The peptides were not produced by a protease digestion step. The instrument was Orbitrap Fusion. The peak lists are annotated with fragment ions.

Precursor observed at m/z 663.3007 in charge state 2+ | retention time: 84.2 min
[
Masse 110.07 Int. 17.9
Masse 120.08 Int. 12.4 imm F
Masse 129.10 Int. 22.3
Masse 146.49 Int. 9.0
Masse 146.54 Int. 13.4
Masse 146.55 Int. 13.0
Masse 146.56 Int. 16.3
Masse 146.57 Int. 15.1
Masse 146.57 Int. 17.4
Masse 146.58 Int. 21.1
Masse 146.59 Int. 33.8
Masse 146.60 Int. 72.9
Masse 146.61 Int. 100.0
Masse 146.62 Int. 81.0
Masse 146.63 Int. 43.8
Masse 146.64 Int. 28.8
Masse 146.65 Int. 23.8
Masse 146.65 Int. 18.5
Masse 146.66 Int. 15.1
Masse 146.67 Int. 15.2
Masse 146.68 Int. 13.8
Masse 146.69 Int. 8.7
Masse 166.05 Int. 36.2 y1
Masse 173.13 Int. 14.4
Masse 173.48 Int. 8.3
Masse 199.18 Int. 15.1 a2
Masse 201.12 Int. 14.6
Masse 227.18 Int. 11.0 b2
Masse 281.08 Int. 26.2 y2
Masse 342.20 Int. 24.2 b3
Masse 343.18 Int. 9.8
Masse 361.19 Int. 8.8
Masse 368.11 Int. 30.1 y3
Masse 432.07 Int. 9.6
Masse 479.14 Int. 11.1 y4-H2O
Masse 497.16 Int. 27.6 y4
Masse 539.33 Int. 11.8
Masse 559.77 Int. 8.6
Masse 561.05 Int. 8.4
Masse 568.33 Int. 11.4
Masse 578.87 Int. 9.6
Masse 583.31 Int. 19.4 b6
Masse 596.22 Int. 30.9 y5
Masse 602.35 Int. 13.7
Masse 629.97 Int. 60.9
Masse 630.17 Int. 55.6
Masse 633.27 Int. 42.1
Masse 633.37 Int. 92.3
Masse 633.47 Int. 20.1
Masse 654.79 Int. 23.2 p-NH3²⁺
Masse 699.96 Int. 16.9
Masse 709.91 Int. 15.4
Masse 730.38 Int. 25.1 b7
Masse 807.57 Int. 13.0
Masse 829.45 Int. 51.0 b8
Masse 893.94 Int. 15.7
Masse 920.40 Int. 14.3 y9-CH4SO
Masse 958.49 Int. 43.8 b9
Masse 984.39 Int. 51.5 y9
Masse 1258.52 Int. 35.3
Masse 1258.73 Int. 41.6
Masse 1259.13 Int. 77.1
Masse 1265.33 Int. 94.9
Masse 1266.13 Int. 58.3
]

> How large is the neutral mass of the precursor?
The neutral mass is 1324.587 Da, from (m/z − 1.00728) × 2.

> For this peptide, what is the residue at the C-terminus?
Residue: methionine (M).

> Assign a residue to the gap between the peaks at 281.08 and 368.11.
The spacing comes out at 87.03. That corresponds to serine (S), residue mass 87.03.

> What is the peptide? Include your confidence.
1. LLDPGSFVESDM[Oxidation], 99%